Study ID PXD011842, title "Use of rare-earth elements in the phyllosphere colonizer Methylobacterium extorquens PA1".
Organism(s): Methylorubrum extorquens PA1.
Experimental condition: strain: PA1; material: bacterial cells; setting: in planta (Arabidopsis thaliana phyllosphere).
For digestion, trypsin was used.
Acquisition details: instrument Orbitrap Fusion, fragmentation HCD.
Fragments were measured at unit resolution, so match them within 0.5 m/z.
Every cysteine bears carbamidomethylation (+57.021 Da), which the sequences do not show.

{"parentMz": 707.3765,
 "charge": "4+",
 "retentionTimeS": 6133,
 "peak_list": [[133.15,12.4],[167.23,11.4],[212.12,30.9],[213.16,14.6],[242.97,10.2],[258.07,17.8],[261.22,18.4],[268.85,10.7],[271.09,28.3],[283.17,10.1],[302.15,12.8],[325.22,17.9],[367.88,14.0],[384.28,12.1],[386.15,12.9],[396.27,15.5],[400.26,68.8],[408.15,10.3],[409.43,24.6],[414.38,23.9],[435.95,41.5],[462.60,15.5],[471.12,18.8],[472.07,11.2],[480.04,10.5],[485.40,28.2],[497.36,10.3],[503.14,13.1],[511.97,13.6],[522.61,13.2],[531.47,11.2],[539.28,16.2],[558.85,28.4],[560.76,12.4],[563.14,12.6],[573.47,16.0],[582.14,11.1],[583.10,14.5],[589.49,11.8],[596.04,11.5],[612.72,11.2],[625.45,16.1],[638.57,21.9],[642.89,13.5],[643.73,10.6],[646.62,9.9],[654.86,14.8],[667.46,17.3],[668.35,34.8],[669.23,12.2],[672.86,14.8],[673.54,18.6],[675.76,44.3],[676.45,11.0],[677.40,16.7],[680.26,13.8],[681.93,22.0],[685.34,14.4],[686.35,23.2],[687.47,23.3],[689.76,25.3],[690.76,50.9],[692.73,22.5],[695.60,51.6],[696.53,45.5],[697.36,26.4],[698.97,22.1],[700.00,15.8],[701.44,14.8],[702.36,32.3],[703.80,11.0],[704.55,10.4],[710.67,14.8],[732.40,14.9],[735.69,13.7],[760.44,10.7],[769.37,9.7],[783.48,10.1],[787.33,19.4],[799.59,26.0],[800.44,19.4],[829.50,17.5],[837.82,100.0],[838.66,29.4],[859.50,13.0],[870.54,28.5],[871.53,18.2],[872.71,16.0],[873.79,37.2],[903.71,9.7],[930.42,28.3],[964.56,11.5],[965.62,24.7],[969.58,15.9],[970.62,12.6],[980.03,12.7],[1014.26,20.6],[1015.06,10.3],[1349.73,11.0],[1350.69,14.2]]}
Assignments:
y2: 261.22
b7++: 400.26
y3: 408.15
b8++: 435.95
b9++: 485.40
y4: 539.28
b6-H2O: 668.35
b6-H2O isotope: 669.23
y11++: 675.76
b6: 686.35
b7: 799.59
y14++: 837.82
b8: 870.54
b8 isotope: 871.53
y8: 964.56
b9: 969.58
b9 isotope: 970.62
y11: 1349.73
Call: [+43.0058]-HGFTSLLAVIAPNLPCKPNTLMFNK - 75% / anything else - 25%